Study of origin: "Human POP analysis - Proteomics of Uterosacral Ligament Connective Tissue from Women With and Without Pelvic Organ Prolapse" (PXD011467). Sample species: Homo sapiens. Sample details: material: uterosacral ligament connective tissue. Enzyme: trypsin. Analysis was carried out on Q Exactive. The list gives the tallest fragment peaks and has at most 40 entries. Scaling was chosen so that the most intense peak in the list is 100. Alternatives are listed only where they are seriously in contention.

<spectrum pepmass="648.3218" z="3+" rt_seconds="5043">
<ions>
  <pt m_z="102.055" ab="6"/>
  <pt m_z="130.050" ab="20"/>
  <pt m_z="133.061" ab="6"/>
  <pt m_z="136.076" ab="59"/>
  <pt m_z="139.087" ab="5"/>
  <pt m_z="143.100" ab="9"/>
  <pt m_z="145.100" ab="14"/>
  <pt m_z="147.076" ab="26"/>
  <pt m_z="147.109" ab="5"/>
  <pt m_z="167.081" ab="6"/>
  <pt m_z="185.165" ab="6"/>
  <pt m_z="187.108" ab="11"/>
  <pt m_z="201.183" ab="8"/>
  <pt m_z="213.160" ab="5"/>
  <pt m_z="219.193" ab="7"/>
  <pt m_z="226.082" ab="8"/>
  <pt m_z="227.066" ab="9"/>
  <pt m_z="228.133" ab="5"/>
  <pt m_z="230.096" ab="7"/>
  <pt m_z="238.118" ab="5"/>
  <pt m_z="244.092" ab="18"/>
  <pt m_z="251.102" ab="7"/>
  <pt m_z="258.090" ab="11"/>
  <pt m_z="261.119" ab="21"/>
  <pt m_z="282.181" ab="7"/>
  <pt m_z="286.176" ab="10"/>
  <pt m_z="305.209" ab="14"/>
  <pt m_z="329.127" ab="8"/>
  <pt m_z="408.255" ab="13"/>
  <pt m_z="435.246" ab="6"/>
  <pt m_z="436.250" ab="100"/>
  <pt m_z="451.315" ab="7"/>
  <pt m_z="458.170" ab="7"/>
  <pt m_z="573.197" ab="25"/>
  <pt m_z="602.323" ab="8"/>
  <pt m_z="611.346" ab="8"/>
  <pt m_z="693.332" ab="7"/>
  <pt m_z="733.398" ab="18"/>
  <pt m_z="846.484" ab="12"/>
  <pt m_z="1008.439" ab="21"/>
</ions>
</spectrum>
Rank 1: [+304.2054]-MPC[+57.0215]AEDYLSVVLNQ
Estimated probability: 85%
Other contenders: none of these (confidence 15%)
Chemical formula: C77[13C]7H135N20[15N]O27S2 | Bond coverage: 5 of 13 | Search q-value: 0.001 | Protein match: Albumin (ALB, P02768) | Location: 470-483 | Observed mass: 1941.944 Da | Specificity: one end was not made by the enzyme
Peak assignments: 147.08: y1, 261.12: y2, 436.25: b1, 693.33: b3, 1008.44: b6, 130.05: y1-NH3, 244.09: y2-NH3, 408.26: a1, 185.17: VL-CO internal, 187.11: SV internal, 213.16: VL internal, 228.13: LN internal, 230.10: PC[+57.0215]-CO internal, 258.09: PC[+57.0215] internal, 286.18: SVV internal, 329.13: PC[+57.0215]A internal, 458.17: PC[+57.0215]AE internal, 573.20: PC[+57.0215]AED internal, 102.06: imm E, 136.08: imm Y, 305.21: whole tag